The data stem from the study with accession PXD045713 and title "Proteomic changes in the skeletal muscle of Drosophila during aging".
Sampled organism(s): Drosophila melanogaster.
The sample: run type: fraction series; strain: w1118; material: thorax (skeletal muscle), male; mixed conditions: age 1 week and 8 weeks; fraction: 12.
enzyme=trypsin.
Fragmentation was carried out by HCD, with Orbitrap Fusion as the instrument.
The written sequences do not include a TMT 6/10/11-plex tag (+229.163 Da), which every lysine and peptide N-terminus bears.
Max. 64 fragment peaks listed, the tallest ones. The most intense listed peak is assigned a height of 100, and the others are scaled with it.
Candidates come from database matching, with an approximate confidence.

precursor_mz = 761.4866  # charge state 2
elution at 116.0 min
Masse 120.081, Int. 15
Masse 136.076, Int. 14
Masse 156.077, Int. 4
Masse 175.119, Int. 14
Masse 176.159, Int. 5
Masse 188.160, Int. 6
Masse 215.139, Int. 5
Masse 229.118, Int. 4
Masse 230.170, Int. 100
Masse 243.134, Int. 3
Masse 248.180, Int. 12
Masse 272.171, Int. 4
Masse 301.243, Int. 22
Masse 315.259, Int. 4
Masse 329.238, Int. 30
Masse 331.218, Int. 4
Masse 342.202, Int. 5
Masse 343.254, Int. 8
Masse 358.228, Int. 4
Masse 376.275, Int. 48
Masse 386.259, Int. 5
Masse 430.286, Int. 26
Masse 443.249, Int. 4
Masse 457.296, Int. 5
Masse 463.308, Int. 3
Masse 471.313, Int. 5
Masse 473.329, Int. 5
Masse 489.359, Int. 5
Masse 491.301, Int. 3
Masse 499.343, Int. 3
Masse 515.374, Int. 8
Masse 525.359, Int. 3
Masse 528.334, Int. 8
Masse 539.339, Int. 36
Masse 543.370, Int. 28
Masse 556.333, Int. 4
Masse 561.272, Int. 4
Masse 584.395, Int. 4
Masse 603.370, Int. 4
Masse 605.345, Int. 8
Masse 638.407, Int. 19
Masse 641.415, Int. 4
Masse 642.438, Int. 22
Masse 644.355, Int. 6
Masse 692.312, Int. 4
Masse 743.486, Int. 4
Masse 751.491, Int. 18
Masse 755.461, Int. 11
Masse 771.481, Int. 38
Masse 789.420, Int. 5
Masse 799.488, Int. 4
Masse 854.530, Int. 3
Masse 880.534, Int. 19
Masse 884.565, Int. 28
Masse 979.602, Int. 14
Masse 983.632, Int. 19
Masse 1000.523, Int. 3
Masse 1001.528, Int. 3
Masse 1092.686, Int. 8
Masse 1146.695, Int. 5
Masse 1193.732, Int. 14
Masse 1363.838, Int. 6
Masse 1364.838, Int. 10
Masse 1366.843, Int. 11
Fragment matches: immonium Y at 136.076 | int(TL) at 215.139 | int(VE) at 229.118 | intact tag at 230.170 | int(EL) at 243.134 | a(1) at 301.243 | b(1) at 329.238 | int(LVE) at 342.202 | y(1) at 376.275 | b(2) at 430.286 | int(TLVE) at 443.249 | a(3) at 515.374 | b(3)-H2O at 525.359 | y(2) at 539.339 | b(3) at 543.370 | y(3) at 638.407 | b(4) at 642.438 | a(5) at 743.486 | y(4) at 751.491 | b(5) at 771.481 | y(5) at 880.534 | b(6) at 884.565 | y(6) at 979.602 | b(7) at 983.632 | y(7) at 1092.686 | b(8) at 1146.695 | y(8) at 1193.732
Candidate: VTLVELVYK
Probability correct: 99%
Modifications: only the fixed ones
Monoisotopic mass: 1520.9584 Da
Bonds covered: 8 of 8
Protein's organism: Drosophila melanogaster